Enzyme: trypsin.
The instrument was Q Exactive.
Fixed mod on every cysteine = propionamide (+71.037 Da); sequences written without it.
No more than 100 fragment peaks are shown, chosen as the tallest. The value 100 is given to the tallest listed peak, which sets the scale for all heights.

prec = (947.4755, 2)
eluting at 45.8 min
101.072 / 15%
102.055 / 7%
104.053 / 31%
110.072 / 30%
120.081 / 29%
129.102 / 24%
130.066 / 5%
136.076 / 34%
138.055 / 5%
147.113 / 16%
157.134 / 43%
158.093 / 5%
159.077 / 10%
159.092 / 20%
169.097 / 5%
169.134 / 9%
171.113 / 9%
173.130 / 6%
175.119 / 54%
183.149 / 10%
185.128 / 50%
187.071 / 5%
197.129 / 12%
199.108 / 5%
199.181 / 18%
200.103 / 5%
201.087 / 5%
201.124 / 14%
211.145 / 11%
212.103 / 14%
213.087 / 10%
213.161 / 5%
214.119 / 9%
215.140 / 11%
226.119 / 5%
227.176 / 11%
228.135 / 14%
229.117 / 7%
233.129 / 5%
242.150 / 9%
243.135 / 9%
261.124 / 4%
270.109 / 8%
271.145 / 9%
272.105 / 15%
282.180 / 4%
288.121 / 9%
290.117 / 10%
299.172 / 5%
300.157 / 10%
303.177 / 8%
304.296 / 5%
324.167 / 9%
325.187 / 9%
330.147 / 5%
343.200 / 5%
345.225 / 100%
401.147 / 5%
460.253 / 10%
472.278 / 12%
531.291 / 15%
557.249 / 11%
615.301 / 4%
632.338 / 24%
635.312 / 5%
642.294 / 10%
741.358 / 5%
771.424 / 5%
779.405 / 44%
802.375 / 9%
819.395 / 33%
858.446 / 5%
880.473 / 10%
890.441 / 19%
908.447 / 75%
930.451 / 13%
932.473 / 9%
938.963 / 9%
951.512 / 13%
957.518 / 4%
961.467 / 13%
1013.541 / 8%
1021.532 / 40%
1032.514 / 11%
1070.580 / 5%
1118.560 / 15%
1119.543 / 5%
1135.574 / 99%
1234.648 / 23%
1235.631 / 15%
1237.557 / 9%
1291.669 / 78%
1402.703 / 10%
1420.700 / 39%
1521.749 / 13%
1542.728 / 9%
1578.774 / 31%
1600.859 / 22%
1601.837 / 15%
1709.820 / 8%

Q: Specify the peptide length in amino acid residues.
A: 18 residues long.

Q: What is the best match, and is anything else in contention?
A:
#1 ALMGTEGVNIEFTADGIR (99%)

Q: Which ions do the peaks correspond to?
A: E immonium = 102.055, M immonium = 104.053, F immonium = 120.081, a2 = 157.134, y1-NH3 = 158.093, int(GT) = 159.077, int(GI) = 171.113, y1 = 175.119, b2 = 185.128, int(EG) = 187.071, int(VN) = 214.119, int(IE-CO) = 215.140, int(NI) = 228.135, int(IE) = 243.135, int(GTE-H2O) = 270.109, int(MGT-H2O) = 272.105, int(GTE) = 288.121, int(MGT) = 290.117, y3 = 345.225, y4 = 460.253, y5 = 531.291, y6 = 632.338, b7-H2O = 642.294, b8-H2O = 741.358, y7 = 779.405, y8-H2O = 890.441, y8 = 908.447, precursor-NH3²⁺ = 938.963, y9 = 1021.532, y10-NH3 = 1118.560, y10 = 1135.574, y11 = 1234.648, y12 = 1291.669, y13-H2O = 1402.703, y13 = 1420.700, y14 = 1521.749, y15 = 1578.774, y16 = 1709.820